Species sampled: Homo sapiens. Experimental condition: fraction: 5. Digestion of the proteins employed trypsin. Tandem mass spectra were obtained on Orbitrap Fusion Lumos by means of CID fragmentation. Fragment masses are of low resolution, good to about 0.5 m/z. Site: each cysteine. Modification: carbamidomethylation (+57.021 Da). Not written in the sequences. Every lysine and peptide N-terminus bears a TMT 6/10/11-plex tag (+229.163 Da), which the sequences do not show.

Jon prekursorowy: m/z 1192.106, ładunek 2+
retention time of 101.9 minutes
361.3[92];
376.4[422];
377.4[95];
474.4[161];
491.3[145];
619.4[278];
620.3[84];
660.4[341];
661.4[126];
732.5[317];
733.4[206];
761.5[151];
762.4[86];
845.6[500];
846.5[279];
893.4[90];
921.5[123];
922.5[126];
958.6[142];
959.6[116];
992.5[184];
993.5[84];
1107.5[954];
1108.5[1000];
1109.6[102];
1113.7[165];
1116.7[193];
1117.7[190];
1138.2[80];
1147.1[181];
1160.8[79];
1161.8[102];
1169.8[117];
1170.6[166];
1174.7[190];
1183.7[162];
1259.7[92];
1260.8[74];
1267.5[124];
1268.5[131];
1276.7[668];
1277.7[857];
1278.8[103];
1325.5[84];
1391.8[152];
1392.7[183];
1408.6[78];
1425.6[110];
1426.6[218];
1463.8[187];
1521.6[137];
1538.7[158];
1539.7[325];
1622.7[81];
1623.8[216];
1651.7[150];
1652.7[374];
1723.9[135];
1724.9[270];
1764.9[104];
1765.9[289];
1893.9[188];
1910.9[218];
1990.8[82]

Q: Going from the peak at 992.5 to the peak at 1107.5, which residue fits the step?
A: Observed 115.0, residue mass 115.0, matched to aspartate (D).

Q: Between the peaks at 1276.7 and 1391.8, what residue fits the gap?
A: A gap of 115.1 fits aspartate (D), residue mass 115.0.

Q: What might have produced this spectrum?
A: MLGETCADCGTILLQDK
Assignment confidence: near certain, 99%
Lower-ranked matches: n/a

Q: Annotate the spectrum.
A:
376.4	y1
491.3	y2
619.4	y3
732.5	y4
845.6	y5
958.6	y6
1116.7	y8
1276.7	y9
1391.8	y10
1622.7	y12
1723.9	y13
361.3	b1
474.4	b2
660.4	b4
761.5	b5
921.5	b6
992.5	b7
1107.5	b8
1267.5	b9
1425.6	b11
1538.7	b12
1651.7	b13
1764.9	b14
1259.7	y9-NH3
1408.6	b11-NH3
893.4	a6
1623.8	a13
377.4	y1 13C
620.3	y3 13C
661.4	b4 13C
762.4	b5 13C
846.5	y5 13C
993.5	b7 13C
1260.8	y9-NH3 13C

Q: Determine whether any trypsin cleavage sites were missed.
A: Missed sites: 0.

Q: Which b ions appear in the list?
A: b1, b2, b4, b5, b6, b7, b8, b9, b11, b12, b13 and b14.

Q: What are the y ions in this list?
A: y1, y2, y3, y4, y5, y6, y8, y9, y10, y12 and y13.

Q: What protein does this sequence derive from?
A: Protein ZNRD2 (ZNRD2, O60232), residues 48 to 64.